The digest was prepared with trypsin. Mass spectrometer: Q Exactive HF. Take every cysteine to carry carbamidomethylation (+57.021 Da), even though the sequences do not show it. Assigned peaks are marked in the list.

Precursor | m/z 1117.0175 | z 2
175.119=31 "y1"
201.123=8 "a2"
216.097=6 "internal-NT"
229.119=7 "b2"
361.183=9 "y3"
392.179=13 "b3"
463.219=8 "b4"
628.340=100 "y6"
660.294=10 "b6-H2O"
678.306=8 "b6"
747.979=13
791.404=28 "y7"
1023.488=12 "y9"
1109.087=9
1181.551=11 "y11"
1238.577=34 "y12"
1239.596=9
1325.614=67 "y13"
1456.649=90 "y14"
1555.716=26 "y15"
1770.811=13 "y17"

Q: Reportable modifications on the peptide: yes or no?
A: No, there is none to report.

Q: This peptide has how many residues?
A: Number of residues: 21.

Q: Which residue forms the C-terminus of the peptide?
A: R (arginine).

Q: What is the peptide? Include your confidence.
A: DLYANTVMSGGTTMYPGIADR - 0.99

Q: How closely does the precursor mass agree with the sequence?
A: Calculated m/z: 1117.0168; error: +0.6 ppm.

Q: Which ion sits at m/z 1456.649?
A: The peak at m/z 1456.649 is the ion y14, which here means the last 14 residues (MSGGTTMYPGIADR), charge 1+.

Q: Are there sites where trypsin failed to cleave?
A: No.

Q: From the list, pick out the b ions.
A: b2, b3, b4 and b6.